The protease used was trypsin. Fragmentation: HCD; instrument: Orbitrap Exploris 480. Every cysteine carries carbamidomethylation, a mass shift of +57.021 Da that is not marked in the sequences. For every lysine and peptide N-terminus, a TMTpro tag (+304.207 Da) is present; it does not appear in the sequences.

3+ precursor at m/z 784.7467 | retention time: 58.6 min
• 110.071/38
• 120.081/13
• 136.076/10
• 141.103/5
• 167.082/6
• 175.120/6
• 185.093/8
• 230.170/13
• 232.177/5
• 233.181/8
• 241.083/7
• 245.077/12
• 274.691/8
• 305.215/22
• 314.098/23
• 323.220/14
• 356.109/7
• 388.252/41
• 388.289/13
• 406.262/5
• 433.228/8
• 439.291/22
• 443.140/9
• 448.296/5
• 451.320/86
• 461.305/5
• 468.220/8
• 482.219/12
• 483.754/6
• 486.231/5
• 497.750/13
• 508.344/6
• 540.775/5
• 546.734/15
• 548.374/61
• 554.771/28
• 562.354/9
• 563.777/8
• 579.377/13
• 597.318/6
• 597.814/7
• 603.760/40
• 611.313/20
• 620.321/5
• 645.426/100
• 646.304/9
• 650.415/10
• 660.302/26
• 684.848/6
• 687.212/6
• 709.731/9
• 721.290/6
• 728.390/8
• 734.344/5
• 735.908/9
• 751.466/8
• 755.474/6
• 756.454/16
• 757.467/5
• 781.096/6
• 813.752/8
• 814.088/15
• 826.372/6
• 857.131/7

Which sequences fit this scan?
T[+79.9663]PENHENLFLQPPK
Estimated confidence: 99%

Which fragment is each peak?
451.320 → y1
548.374 → y2
274.691 → y2(2+)
645.426 → y3
323.220 → y3(2+)
486.231 → b1
826.372 → b4
482.219 → b5(2+)
546.734 → b6(2+)
603.760 → b7(2+)
660.302 → b8(2+)
755.474 → y4-H2O
756.454 → y4-NH3
728.390 → b4-H3PO4
433.228 → b5-H3PO4(2+)
497.750 → b6-H3PO4(2+)
554.771 → b7-H3PO4(2+)
611.313 → b8-H3PO4(2+)
684.848 → b9-H3PO4(2+)
721.290 → internal-PENHEN
110.071 → imm(H)
120.081 → imm(F)
305.215 → whole tag

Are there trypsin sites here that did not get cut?
No missed sites.